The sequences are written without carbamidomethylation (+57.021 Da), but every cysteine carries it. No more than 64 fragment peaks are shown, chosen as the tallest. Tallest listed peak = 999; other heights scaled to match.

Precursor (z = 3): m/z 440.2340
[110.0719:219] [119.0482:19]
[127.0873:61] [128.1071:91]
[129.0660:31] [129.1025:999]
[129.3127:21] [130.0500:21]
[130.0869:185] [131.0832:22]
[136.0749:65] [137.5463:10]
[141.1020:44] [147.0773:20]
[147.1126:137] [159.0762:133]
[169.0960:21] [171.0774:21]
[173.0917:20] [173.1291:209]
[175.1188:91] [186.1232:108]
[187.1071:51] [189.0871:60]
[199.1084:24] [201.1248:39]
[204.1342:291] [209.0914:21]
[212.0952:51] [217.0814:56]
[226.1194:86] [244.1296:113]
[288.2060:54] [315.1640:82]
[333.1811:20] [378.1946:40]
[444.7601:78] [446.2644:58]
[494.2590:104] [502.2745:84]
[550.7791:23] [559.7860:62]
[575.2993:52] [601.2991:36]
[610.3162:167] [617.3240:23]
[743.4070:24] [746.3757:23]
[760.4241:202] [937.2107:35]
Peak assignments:
ion	m/z
y1	147.11
y2	204.13
y3	333.18
y4	446.26
y5	575.30
y7	760.42
y8^2+	444.76
y9^2+	502.27
y10^2+	559.79
y11^2+	610.32
b2	201.12
y1-H2O	129.10
y1-NH3	130.09
y2-H2O	186.12
y2-NH3	187.11
y3-H2O	315.16
y7-NH3	743.41
y10-H2O^2+	550.78
y11-H2O^2+	601.30
a2	173.13
Rank 1: VTDDKGKELEGK, 0.99
Modifications: none
Calculated mass: 1317.6776 Da
Share of listed intensity explained: 64%
From protein: UPF0337 protein EF_1180 (EF_1180, Q836D5)
Position in protein: 26-37
Precursor neutral mass: 1317.680 Da
Order taken from the database: G6-K7

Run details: The peptides result from digestion with trypsin. Measured on Q Exactive HF.